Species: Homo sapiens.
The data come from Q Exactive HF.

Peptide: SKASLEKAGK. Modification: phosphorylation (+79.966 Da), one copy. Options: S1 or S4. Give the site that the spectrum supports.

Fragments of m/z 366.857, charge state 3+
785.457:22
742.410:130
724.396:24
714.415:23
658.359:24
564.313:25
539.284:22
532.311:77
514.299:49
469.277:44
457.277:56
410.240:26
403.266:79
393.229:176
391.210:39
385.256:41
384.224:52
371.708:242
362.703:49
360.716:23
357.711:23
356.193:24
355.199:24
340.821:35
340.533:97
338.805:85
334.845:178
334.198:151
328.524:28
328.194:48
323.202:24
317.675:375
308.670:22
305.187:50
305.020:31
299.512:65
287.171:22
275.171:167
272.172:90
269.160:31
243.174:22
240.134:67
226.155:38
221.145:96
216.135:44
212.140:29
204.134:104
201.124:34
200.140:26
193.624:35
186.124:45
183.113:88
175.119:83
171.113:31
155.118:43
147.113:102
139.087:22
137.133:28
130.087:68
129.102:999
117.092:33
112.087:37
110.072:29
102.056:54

The ions b2 at 216.135 and b3 at 287.171 fit S4 and not S1. The peptide is SKAS(ph)LEKAGK; the site is S4.

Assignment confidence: 99%
Fragment annotation: y1 +K (147.113), y2 +G (204.134), y3 +A (275.171), y4 +K (403.266), y5 +E (532.311), y6^2+ +L (323.202), b2 +SK (216.135), b3 +A (287.171), y1-H2O (129.102), y1-NH3 (130.087), y2-H2O (186.124), y4-H2O (385.256), y4-NH3^2+ (193.624), y5-H2O (514.299), y7-H3PO4 (714.415), y7-H3PO4^2+ (357.711), y8-H3PO4 (785.457), y8-H3PO4^2+ (393.229), y9-H3PO4^2+ (457.277), b3-H2O (269.160), b4-H3PO4 (356.193), b5-H3PO4 (469.277), parent-H3PO4^3+ (334.198), E immonium (102.056)